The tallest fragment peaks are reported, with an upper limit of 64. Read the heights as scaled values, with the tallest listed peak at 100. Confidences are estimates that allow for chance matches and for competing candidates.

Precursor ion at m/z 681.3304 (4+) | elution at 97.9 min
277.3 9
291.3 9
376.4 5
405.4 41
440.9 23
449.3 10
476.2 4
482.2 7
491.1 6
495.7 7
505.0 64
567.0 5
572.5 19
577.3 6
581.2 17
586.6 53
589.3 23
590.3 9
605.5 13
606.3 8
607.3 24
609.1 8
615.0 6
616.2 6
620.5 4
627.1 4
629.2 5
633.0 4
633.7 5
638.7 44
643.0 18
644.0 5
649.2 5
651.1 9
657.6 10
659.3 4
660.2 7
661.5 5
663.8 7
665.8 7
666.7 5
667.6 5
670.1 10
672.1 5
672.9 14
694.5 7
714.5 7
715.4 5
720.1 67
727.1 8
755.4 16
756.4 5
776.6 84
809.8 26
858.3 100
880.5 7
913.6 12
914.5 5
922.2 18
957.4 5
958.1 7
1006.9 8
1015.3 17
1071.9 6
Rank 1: [TMT6plex]-HDVLDAQYLYDNEHEEAYLR (prob. 0.99)
Mods: a TMT 6/10/11-plex tag on the N-terminus | Precursor error: +1.9 ppm | Precursor neutral mass: 2721.292 Da | Specificity: one end was not made by the enzyme | Order not shown by the fragments: H1-D2, Y10-R20
Peak labels: 720.1 = y11^2+; 776.6 = y12^2+ +L; 858.3 = y13^2+ +Y; 572.5 = y13^3+; 922.2 = y14^2+ +Q; 957.4 = y15^2+ +A; 1015.3 = y16^2+ +D; 482.2 = b2 +[TMT6plex]-HD; 581.2 = b3 +V; 291.3 = b3^2+; 694.5 = b4 +L; 405.4 = b5^2+ +D; 880.5 = b6 +A; 440.9 = b6^2+; 505.0 = b7^2+ +Q; 586.6 = b8^2+ +Y; 643.0 = b9^2+ +L; 638.7 = y10^2+ or y15^3+

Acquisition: Organism(s): Paratrimastix pyriformis. Sample conditions: material: cells; tmt channels: differential centrifugation subcellular fractions (LOPIT). Peptides were generated by digestion with trypsin. Fragment spectra were generated by CID and measured on Orbitrap Fusion. MS2 resolution: low (0.5 m/z tolerance).